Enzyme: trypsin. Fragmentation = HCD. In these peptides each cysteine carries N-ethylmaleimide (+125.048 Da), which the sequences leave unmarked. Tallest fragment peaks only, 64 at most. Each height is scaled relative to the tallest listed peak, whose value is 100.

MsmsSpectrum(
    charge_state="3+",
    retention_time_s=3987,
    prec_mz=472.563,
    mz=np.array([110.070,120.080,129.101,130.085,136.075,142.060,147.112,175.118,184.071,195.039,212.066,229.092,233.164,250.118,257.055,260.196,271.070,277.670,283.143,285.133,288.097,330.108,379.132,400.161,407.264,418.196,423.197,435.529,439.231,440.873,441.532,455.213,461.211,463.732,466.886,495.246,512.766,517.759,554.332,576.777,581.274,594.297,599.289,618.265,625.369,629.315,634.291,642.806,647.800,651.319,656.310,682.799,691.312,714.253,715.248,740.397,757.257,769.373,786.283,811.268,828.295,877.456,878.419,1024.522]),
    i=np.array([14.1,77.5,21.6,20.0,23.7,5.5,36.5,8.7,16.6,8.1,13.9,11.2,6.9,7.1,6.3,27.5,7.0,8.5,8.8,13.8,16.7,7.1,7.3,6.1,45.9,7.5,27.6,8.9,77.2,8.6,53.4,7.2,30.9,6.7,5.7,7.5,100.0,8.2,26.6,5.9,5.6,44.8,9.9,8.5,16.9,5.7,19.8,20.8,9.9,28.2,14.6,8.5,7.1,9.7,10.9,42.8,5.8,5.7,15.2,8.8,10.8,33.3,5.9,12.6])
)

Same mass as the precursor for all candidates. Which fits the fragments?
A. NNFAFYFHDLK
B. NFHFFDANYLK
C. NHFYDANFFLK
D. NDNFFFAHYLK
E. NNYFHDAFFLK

Selected: E, NNYFHDAFFLK. For the b and y ions, the match counts are 5 for A, 3 for B, 6 for C, 3 for D and 14 for E.

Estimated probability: 99%
Peak assignments: 110.070 immonium H, 120.080 immonium F, 129.101 y1-H2O, 130.085 y1-NH3, 136.075 immonium Y, 147.112 y1, 212.066 b2-NH3, 229.092 b2, 260.196 y2, 277.670 y4++, 285.133 FH internal, 400.161 FHD internal, 407.264 y3, 439.231 y7++, 466.886 p-NH3+++, 512.766 y8++, 554.332 y4, 594.297 y9++, 625.369 y5, 642.806 y10-NH3++, 651.319 y10++, 740.397 y6, 877.456 y7, 1024.522 y8